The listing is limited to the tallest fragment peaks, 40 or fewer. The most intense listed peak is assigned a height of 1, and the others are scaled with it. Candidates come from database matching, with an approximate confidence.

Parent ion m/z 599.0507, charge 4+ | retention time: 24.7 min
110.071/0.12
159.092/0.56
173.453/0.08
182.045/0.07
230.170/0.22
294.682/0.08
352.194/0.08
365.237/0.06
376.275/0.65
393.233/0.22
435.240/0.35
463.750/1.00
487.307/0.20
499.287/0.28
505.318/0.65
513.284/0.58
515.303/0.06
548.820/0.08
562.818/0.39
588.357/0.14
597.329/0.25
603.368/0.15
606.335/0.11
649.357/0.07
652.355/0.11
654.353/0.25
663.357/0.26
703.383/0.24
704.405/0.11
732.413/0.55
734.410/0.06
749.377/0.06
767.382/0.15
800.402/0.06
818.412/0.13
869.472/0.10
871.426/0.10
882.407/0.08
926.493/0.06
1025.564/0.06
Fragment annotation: {"376.275": "y1", "505.318": "y2", "652.355": "y3", "767.382": "y4", "882.407": "y5", "393.233": "b1", "603.368": "b3", "732.413": "b4", "869.472": "b5", "435.240": "b5^2+", "926.493": "b6", "463.750": "b6^2+", "1025.564": "b7", "513.284": "b7^2+", "562.818": "b8^2+", "606.335": "b9^2+", "663.357": "b10^2+", "871.426": "b13^2+", "487.307": "y2-H2O", "588.357": "y3-CH4SO", "703.383": "y4-CH4SO", "749.377": "y4-H2O", "818.412": "y5-CH4SO", "597.329": "b9-H2O^2+", "654.353": "b10-H2O^2+", "365.237": "a1", "110.071": "Imm-H", "159.092": "Imm-W", "230.170": "whole tag"}
Putative peptide: [+229.1629]-YPIEHGVVSNWDDM[+15.9949]EK[+229.1629]
Estimated probability: 99%
Monoisotopic mass: 2392.1775 Da
Error: -1.6 ppm
Share of listed intensity explained: 88%
Bonds covered: 14 of 15
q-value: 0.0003
Observed mass: 2392.174 Da
Order not fixed by the main ion series: P2-I3

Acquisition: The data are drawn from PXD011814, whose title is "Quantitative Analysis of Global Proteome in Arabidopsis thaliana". Source organism: Arabidopsis thaliana. Enzymatic digestion was performed using trypsin. Instrument = Q Exactive; fragmentation = HCD.